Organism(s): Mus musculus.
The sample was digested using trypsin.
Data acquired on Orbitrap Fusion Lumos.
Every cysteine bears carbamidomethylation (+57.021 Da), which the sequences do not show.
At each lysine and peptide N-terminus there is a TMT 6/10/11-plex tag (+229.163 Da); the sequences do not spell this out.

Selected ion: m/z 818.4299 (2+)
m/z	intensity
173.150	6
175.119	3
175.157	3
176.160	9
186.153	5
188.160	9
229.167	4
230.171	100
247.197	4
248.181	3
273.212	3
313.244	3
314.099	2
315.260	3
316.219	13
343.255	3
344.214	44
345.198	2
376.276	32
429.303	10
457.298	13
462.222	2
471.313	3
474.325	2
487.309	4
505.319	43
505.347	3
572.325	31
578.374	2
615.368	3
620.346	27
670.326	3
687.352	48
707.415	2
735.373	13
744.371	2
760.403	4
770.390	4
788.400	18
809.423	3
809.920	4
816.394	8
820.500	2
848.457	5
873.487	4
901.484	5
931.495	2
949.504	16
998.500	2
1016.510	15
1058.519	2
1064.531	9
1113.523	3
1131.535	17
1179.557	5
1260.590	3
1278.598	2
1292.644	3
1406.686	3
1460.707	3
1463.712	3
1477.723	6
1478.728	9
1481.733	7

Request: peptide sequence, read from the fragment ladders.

Taking the precursor at m/z 818.4299 with its charge of 2+, we get a neutral mass of 1634.845 Da.

y ions, from the C-terminus, starting at water plus a proton (19.018):
y1 376.276: +357.258 = K(+229.16)
y2 505.319: +129.043 = E
y3 620.346: +115.027 = D
y4 735.373: +115.027 = D
y5 848.457: +113.084 = L/I
y6 949.504: +101.047 = T
y7 1064.531: +115.027 = D
y8 1179.557: +115.026 = D
y9 1292.644: +113.087 = L/I
Going from the last y ion to the whole peptide (MH+): 343.21 = N with the terminal +229.16

b series, reading in from the N-terminus, initial value a proton (1.007):
b1 344.214: +343.207 = N with the terminal +229.16
b2 457.298: +113.084 = L/I
b3 572.325: +115.027 = D
b4 687.352: +115.027 = D
b5 788.400: +101.048 = T
b6 901.484: +113.084 = L/I
b7 1016.510: +115.026 = D
b8 1131.535: +115.025 = D
b9 1260.590: +129.055 = E
Step from the final b ion to the whole peptide (MH+ - H2O): 357.25 = K(+229.16)

NLDDTIDDEK is the matched peptide, and its calculated mass is 1634.840 Da. The steps do not tell L from I, so the letters chosen there are not shown by the ladders.

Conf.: 99%
Labelled peaks: 230.17: whole tag | 687.35: b4 | 344.21: b1 | 505.32: y2 | 376.28: y1 | 572.33: b3 | 620.35: y3 | 788.40: b5 | 1131.54: b8 | 949.50: y6 | 1016.51: b7 | 316.22: a1 | 735.37: y4 | 457.30: b2 | 429.30: a2 | 1064.53: y7 | 901.48: b6 | 1179.56: y8 | 848.46: y5 | 873.49: a6 | 760.40: a5 | 770.39: b5-H2O | 809.92: precursor-NH3^2 | 487.31: y2-H2O | 1292.64: y9 | 670.33: b4-NH3 | 1113.52: b8-H2O | 809.42: precursor-H2O^2 | 1260.59: b9 | 931.50: y6-H2O | 998.50: b7-H2O
Likely co-fragmented peptide: LQDDDIETTK (2+, m/z 818.45): 471.31: b2 | 578.37: y3 | 707.42: y4 | 816.39: b5 | 820.50: y5 | 1058.52: b7